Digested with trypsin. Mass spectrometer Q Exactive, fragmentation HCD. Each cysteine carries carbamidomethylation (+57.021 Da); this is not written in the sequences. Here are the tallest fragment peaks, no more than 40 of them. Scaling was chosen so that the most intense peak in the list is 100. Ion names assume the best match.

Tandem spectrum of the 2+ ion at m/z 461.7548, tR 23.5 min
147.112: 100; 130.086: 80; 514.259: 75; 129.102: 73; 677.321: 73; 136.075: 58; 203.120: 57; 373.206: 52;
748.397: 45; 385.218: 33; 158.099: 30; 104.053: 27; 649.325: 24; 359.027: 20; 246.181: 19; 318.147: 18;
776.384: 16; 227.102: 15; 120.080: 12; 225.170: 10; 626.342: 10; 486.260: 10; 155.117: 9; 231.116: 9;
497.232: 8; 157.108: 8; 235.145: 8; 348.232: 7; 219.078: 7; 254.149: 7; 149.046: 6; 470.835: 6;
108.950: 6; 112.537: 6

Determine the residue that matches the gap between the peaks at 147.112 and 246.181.
Taking the difference yields 99.069, in agreement with valine (V), residue mass 99.068.

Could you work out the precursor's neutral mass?
From (m/z − 1.00728) × 2 we get 921.495 Da.

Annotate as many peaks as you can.
147.11 y1 +K, 246.18 y2 +V, 385.22 b3 +RID, 514.26 b4 +E, 677.32 b5 +Y, 776.38 b6 +V, 129.10 y1-H2O, 130.09 y1-NH3, 497.23 b4-NH3, 649.33 a5, 748.40 a6, 136.08 Imm-Y

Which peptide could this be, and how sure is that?
RIDEYVK, high, 95%

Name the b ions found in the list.
b3, b4, b5 and b6.

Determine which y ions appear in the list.
y1 and y2.